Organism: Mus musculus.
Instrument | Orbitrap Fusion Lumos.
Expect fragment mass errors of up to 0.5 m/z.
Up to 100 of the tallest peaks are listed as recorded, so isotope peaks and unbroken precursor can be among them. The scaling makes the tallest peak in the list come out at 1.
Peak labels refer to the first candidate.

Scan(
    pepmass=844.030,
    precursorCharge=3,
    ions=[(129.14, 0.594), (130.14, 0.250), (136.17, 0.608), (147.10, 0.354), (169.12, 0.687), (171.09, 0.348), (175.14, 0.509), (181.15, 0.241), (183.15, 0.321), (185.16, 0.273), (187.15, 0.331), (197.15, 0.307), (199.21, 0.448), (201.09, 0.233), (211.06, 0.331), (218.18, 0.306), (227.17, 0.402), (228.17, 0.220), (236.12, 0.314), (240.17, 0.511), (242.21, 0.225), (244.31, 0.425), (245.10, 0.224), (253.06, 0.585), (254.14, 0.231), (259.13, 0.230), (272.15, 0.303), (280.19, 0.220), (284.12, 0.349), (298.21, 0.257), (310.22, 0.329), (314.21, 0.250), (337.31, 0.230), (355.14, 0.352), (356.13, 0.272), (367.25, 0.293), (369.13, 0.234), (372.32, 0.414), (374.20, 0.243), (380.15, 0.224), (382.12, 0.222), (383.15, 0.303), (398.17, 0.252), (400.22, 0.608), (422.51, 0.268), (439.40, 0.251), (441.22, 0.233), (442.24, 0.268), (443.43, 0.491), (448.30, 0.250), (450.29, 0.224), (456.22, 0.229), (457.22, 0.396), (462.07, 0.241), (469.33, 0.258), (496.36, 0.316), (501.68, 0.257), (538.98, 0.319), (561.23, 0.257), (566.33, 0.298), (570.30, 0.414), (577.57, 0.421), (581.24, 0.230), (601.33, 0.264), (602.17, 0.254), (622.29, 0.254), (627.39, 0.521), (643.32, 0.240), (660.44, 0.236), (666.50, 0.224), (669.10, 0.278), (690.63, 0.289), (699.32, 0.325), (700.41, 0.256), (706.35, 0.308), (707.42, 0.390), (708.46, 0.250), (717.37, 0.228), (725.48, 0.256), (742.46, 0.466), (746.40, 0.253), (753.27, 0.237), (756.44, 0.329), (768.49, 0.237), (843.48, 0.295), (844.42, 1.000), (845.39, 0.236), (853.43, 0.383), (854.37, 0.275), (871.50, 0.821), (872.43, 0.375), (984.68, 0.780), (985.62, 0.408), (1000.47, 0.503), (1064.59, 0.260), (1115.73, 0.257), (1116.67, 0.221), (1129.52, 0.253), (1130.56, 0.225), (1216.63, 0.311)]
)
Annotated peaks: 871.50 -> b8+ or y8-H3PO4+, 400.22 -> b3+, 129.14 -> y1-H2O+, 253.06 -> b2+, 627.39 -> y6-H3PO4+, 1000.47 -> b9+, 742.46 -> y7-H3PO4+, 570.30 -> b5+, 372.32 -> y3+, 457.22 -> b4+, 147.10 -> y1+, 756.44 -> b7+, 699.32 -> b6+, 725.48 -> y6+, 1129.52 -> b10+, 1130.56 -> b10+ M+1, 382.12 -> b3-H2O+
Sequence: DHFGLEGDEESTMLEDSVS(+79.97)PKK
Assignment confidence: 0.95
Alternatives: none found
PTMs: phosphorylation on S19
Formula: C103H161N26O44PS
Theoretical neutral mass: 2529.0618 Da
Matched intensity: 22%
Cleavages seen: 11 of 21
Protein: Talin-1 (Tln1, P26039)
Location: 407-428
Measured neutral mass: 2529.068 Da
Residues the ladder does not order: D1-H2, D8-E9, S11-D16, S17-S19, P20-K21